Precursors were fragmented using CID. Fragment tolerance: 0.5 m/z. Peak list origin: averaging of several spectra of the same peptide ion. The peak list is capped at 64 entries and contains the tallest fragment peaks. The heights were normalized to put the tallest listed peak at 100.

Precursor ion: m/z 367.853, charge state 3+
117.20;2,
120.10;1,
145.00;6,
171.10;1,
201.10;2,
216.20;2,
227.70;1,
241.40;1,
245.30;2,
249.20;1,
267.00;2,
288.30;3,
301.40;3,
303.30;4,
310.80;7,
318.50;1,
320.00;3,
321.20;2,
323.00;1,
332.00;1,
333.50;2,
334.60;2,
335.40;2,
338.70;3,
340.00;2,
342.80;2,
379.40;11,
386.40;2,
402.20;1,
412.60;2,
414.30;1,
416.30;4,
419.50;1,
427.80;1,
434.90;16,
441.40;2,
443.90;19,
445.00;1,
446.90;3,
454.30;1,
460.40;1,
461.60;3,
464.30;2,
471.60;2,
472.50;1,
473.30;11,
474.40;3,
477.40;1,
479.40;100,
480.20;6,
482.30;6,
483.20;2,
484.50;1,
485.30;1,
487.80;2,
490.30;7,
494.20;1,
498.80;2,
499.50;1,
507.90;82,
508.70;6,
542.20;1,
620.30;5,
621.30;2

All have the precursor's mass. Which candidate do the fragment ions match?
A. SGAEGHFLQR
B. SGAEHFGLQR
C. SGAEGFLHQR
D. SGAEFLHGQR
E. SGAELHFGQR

B

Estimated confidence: firm
Marked peaks:
| m/z | ion |
|---|---|
| 303.30 | y2 |
| 416.30 | y3 |
| 473.30 | y4 |
| 620.30 | y5 |
| 310.80 | y5^2 |
| 379.40 | y6^2 |
| 443.90 | y7^2 |
| 479.40 | y8^2 |
| 507.90 | y9^2 |
| 145.00 | b2 |
| 482.30 | b5 |
| 434.90 | y7-H2O^2 |
| 474.40 | y4+i |
| 483.20 | b5+i |
| 621.30 | y5+i |